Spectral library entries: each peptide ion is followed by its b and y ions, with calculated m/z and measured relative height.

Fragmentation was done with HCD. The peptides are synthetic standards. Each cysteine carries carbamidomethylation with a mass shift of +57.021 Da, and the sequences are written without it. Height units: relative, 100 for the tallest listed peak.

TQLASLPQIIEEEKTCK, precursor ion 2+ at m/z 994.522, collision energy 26
230.114 36 b2+
307.143 4 y2+
343.198 20 b3+
408.191 6 y3+
414.235 11 b4+
501.267 9 b5+
536.286 5 y4+
614.351 12 b6+
665.329 4 y5+
687.850 8 y11++
787.908 4 y13++
794.371 6 y6+
823.427 7 y14++
879.969 13 y15++
923.414 10 y7+
952.546 3 b9+
1036.498 10 y8+
1065.630 3 b10+
1149.582 3 y9+
1374.693 100 y11+
1487.777 13 y12+
1574.809 16 y13+
1645.847 8 y14+
1758.931 6 y15+

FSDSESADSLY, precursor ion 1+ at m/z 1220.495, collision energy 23
350.135 2 b3+
437.167 3 b4+
497.224 1 y4+
566.209 10 b5+
568.261 2 y5+
653.241 12 b6+
655.293 17 y6+
724.278 26 b7+
784.336 5 y7+
839.305 56 b8+
871.368 5 y8+
926.337 45 b9+
986.395 4 y9+
1039.422 100 b10+
1073.427 1 y10+

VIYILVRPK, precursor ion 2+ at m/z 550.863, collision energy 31
147.113 11 y1+
213.160 40 b2+
244.166 7 y2+
306.713 1 y5++
363.255 2 y6++
376.223 22 b3+
400.267 8 y3+
444.787 20 y7++
489.307 6 b4+
499.335 24 y4+
501.329 5 y8++
612.419 64 y5+
725.503 43 y6+
857.561 4 b7+
888.567 100 y7+
1001.651 4 y8+

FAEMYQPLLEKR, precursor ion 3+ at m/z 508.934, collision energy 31
175.119 11 y1+
219.113 41 b2+
273.174 2 y4++
303.214 18 y2+
348.155 18 b3+
378.242 26 y6++
432.257 11 y3+
442.272 3 y7++
479.196 6 b4+
523.803 11 y8++
545.341 20 y4+
589.324 12 y9++
642.259 3 b5+
653.845 15 y10++
658.425 8 y5+
689.363 13 y11++
755.477 100 y6+
770.318 3 b6+
883.536 13 y7+
1046.599 9 y8+
1177.640 1 y9+

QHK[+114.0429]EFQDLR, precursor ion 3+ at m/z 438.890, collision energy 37
175.119 25 y1+
266.125 7 b2+
288.203 100 y2+
319.156 2 b4++
403.230 22 y3+
531.289 18 y4+
678.357 13 y5+
807.400 9 y6+